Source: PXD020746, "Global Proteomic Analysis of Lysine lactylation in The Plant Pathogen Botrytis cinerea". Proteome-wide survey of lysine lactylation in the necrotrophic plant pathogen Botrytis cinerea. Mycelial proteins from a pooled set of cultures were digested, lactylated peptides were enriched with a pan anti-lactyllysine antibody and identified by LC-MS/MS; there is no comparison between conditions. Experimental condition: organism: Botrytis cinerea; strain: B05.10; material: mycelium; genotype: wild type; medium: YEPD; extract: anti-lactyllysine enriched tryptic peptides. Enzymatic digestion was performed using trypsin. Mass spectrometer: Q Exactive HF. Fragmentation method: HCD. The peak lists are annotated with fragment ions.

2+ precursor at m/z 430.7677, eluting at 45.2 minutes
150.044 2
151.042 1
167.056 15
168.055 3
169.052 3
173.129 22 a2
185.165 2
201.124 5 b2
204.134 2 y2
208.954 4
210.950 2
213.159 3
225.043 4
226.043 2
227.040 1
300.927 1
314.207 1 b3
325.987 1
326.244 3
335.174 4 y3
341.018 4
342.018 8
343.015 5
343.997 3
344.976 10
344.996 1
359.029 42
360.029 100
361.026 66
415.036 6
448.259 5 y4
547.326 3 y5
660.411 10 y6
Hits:
1) SILVLMGK: 0.85
2) none of these: 0.15
Modified residues: none; Calculated mass: 859.5201 Da; Backbone bonds with an ion: 5 of 7; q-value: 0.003; Precursor neutral mass: 859.521 Da